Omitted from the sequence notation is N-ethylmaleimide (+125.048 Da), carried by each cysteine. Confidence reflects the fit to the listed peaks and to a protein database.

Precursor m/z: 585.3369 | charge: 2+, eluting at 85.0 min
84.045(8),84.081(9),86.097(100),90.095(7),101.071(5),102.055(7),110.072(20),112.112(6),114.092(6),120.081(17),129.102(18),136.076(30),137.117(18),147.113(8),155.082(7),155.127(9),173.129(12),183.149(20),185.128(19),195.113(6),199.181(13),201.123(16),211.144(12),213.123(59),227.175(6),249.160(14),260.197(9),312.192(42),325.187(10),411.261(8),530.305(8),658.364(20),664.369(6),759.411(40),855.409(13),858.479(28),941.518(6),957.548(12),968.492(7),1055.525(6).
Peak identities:
530.305	y6
658.364	y8 +GA
759.411	y9 +T
858.479	y10 +V
957.548	y11 +V
213.123	b2 +[Acetyl]-VA
312.192	b3 +V
411.261	b4 +V
195.113	b2-H2O
114.092	a1
185.128	a2
173.129	internal VT-CO
201.123	internal VT
86.097	immonium L/I
Top candidate: [Acetyl]-VAVVTGAGAGLGR, 0.35
Neutral mass: 1168.659 Da

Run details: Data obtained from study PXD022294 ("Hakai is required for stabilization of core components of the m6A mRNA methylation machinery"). The analysed material came from Drosophila melanogaster. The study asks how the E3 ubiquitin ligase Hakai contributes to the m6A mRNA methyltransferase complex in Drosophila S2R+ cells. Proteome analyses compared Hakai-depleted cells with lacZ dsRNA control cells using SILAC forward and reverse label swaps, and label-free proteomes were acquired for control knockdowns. Recorded for this sample: strain: S2R+; material: cells; silac mix: Hakai knockdown (heavy) vs lacZ control knockdown (light), forward. Proteins were subjected to digestion with trypsin. Acquisition details: instrument Q Exactive Plus, fragmentation HCD.